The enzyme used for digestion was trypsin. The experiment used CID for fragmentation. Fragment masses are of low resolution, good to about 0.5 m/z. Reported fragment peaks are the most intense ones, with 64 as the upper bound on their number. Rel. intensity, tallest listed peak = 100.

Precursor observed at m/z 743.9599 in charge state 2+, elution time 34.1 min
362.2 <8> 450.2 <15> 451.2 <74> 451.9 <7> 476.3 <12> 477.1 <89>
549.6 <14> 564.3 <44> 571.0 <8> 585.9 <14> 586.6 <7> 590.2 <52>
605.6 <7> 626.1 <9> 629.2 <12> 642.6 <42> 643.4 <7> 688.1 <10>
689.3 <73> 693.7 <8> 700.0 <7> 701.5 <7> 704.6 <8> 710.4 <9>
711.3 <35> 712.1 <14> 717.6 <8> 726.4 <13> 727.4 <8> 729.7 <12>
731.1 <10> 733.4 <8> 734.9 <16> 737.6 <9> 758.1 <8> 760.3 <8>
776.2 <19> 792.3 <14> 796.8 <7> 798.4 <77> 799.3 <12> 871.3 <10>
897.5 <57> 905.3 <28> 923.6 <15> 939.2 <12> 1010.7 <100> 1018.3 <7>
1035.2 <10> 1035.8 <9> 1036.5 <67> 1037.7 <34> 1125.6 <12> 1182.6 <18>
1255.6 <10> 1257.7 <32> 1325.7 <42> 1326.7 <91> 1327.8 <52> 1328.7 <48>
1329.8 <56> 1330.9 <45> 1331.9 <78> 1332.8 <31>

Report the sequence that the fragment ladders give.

The neutral mass of the precursor (m/z 743.9599, 2+) is 1485.905 Da.

The y ions, taken from the C-terminus, build up from water plus a proton (19.018):
y1 451.2: +432.2 = K(+304.21)
y2 564.3: +113.1 = L/I
y3 711.3: +147.0 = F
y4 798.4: +87.1 = S
y5 897.5: +99.1 = V
y6 1010.7: +113.2 = L/I
y7 1125.6: +114.9 = D
Delta (MH+ - last y): 361.3 = G with the terminal +304.21

The b series goes from the N-terminus, and its starting value is a proton (1.007):
b1 362.2: +361.2 = G with the terminal +304.21
b2 477.1: +114.9 = D
b3 590.2: +113.1 = L/I
b4 689.3: +99.1 = V
b5 776.2: +86.9 = S
b6 923.6: +147.4 = F
b7 1036.5: +112.9 = L/I
From: last b ion; to: whole peptide (MH+ - H2O); difference: 432.4 = K(+304.21)

Matched to [+304.2054]-GDIVSFLK[+304.2054], 1485.902 Da calc. The ladders do not distinguish L from I.

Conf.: firm, 99%
Marked peaks:
b1	362.2
y1	451.2
b2	477.1
y2	564.3
b3	590.2
b4	689.3
y3	711.3
prec-H2O++	734.9
b5	776.2
y4	798.4
y4 M+1	799.3
y5	897.5
b6-H2O	905.3
b6	923.6
y6	1010.7
b7-H2O	1018.3
b7	1036.5
y7	1125.6